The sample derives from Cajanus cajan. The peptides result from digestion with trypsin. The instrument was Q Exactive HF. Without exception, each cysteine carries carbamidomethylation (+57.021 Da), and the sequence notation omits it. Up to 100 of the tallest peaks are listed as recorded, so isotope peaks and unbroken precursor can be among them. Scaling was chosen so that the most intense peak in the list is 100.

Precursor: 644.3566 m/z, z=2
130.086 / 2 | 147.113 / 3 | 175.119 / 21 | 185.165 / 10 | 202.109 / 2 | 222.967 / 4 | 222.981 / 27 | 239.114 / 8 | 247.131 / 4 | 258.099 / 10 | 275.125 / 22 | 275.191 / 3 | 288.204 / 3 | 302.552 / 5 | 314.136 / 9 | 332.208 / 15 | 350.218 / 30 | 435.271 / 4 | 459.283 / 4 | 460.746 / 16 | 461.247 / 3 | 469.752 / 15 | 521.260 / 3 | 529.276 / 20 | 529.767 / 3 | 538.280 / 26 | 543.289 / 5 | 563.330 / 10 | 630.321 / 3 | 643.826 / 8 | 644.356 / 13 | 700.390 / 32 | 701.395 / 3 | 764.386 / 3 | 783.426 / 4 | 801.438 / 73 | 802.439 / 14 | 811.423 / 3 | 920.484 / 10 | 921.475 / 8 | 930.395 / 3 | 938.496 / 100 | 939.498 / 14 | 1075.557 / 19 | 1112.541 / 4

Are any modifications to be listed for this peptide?
No reportable modification.

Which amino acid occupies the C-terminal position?
Arginine, R.

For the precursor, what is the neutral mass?
A neutral mass of 1286.699 Da follows from (m/z − 1.00728) × 2.

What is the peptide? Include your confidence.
{"LVHHTHQFLR": "near certain"}

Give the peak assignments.
y1+ 175.119
a2+ 185.165
int. HT 239.114
int. HH-CO 247.131
int. HH 275.125
y2+ 288.204
b3-H2O+ 332.208
b3+ 350.218
y3+ 435.271
y7-H2O++ 460.746
y7-H2O++ 13C 461.247
y7++ 469.752
y8-H2O++ 529.276
y8-NH3++ 529.767
y8++ 538.280
y4+ 563.330
parent++ 644.356
y5+ 700.390
y5+ 13C 701.395
y6-H2O+ 783.426
y6+ 801.438
y6+ 13C 802.439
y7-H2O+ 920.484
y7-NH3+ 921.475
y7+ 938.496
y7+ 13C 939.498
y8+ 1075.557

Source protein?
Serine carboxypeptidase-like 19 (KK1_047619, A0A151UDQ3), residues 152 to 161 (not unique: other genes encoding it, 1).